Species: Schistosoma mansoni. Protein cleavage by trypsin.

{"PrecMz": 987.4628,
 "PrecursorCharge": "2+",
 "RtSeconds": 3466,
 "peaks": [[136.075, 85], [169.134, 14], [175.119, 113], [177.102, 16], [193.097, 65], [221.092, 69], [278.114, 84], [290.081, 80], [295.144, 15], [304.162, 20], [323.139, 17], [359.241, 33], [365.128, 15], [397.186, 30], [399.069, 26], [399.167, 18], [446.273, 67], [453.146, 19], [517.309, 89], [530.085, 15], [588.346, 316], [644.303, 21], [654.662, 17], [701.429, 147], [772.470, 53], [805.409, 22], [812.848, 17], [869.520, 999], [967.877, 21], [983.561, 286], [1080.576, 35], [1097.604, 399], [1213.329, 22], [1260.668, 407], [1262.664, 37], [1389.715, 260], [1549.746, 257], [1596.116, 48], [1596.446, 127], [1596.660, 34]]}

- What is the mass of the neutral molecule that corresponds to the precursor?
  1972.911 Da, obtained as 2 × (m/z − 1.00728).

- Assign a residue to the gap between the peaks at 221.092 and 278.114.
  With a residue mass of 57.021, glycine (G) matches the gap of 57.022.

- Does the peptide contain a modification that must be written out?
  Yes, the following: carbamidomethylation on C5.

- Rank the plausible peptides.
    GYGFC[+57.0215]EYNNPAIAASALR - almost certain

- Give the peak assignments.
  y9+ = 869.520, y12+ = 1260.668, y11+ = 1097.604, y6+ = 588.346, y10+ = 983.561, y13+ = 1389.715, y14+ = 1549.746, y7+ = 701.429, y1+ = 175.119, y5+ = 517.309, immonium Y = 136.075, b3+ = 278.114, int(C[+57.0215]E) = 290.081, b2+ = 221.092, y4+ = 446.273, a2+ = 193.097, y8+ = 772.470, y11-NH3+ = 1080.576, y3+ = 359.241, int(NNPA) = 397.186, int(C[+57.0215]EY) = 453.146, int(GFC[+57.0215]) = 365.128